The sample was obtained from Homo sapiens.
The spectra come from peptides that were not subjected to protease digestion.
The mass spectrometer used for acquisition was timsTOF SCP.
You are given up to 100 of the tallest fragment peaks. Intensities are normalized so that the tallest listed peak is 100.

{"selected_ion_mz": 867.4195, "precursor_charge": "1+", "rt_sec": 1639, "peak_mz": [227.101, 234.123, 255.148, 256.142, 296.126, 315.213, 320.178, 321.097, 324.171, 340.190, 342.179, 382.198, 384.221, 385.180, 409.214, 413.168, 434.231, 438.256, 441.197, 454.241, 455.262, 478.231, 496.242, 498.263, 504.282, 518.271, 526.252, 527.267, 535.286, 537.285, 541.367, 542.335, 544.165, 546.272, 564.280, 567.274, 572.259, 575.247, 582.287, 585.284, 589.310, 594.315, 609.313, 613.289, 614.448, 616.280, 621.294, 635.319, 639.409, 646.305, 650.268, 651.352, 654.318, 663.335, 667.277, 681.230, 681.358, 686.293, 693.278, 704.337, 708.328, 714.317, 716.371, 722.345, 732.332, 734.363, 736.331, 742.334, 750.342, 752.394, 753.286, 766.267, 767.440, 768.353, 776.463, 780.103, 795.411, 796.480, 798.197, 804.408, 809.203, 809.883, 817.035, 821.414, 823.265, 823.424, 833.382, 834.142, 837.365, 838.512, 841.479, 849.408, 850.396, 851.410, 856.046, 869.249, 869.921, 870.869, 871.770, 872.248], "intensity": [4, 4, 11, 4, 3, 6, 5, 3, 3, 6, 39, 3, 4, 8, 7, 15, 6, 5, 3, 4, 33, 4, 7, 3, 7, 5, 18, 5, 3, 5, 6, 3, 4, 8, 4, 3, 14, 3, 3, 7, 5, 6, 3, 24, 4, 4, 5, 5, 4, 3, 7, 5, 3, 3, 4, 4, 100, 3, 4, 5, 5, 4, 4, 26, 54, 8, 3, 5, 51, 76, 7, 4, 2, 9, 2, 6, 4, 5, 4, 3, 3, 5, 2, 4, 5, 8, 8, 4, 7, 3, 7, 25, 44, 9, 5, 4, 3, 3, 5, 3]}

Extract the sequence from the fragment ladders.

From precursor m/z 867.4195 and charge 1+, the neutral mass comes to 866.412 Da.

From the C-terminus, the y series, with water plus one proton (19.018) as its origin:
y2 255.148: +236.130 = possibly H + V
y3 342.179: +87.031 = S
y4 455.262: +113.083 = L/I
y6 681.358: +226.096 = possibly E + P
y7 752.394: +71.036 = A
Difference between MH+ and the last y ion: 115.03 = D

b ions, from the N-terminus, starting at a proton (1.007):
b? 413.168: +412.161 = a gap (residues unknown)
b? 526.252: +113.084 = L/I
b? 613.289: +87.037 = S
b? 750.342: +137.053 = H
Gap between the last b ion and the whole peptide (MH+, less water): 99.07 = V

These singly charged ions give only part of the sequence: DA<226.096>LSHV. I and L are not distinguished.

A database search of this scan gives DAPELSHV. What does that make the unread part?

226.096: PE, 226.095 by calculation
Peptide mass: 866.413 Da (calculated).

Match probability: 99%
Fragment assignments: 255.148 (y2), 342.179 (y3), 455.262 (y4), 681.358 (y6), 752.394 (y7), 413.168 (b4), 526.252 (b5), 613.289 (b6), 750.342 (b7), 324.171 (y3-H2O), 732.332 (b7-H2O), 498.263 (a5), 585.284 (a6), 722.345 (a7), 849.408 (precursor-H2O), 850.396 (precursor-NH3), 227.101 (internal PE), 340.190 (internal PEL), 564.280 (internal PELSH), 851.410 (precursor-NH3+i)